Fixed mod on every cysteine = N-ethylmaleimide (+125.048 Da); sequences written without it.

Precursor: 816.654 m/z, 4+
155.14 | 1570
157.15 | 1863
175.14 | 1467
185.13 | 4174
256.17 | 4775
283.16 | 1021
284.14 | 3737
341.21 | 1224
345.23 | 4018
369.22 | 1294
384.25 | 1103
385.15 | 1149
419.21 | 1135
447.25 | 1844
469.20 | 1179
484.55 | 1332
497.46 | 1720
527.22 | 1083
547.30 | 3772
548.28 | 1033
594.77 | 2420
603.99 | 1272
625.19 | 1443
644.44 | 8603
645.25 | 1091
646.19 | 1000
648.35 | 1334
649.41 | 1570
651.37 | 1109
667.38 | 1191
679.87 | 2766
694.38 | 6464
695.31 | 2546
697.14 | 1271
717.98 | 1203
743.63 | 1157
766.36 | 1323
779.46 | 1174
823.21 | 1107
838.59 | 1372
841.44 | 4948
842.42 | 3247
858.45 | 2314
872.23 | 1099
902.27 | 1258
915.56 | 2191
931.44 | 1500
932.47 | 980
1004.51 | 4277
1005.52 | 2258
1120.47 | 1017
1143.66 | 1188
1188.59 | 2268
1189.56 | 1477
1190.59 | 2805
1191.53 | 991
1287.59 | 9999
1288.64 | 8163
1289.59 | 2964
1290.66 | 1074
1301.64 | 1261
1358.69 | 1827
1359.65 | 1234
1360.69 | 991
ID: ALALGASTVM(ox)MGSLLAATTEAPGEYFFSDGIR
Confidence in the match: 0.45
Other candidates: ALALGASTVMM(ox)GSLLAATTEAPGEYFFSDGIR (confidence 0.40)
Too few site-determining ions to place the modification firmly.
Fragment matches for the first candidate:
175.14 y1
345.23 y3
547.30 y5
694.38 y6
841.44 y7
1004.51 y8
1190.59 y10
1287.59 y11
644.44 y11 2+
1358.69 y12
679.87 y12 2+
185.13 b2
256.17 b3
369.22 b4
497.46 b6
931.44 b10
603.99 b13 2+
838.59 b18 2+
667.38 b8-H2O
1188.59 b13-H2O
1301.64 b14-H2O
743.63 b16-H2O 2+
157.15 a2 or y1-H2O
548.28 y5 isotope
695.31 y6 isotope
842.42 y7 isotope
932.47 b10 isotope
1005.52 y8 isotope
1189.56 b13-H2O isotope
1191.53 y10 isotope
1288.64 y11 isotope
1359.65 y12 isotope

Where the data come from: Species listed for the study: Homo sapiens and Mus musculus. Recorded for this sample: extract: in-gel tryptic digest. Protein cleavage by trypsin. The mass spectrometer used was Orbitrap Fusion Lumos, with HCD as the fragmentation method. The fragment scans are low resolution (about ±0.5 m/z).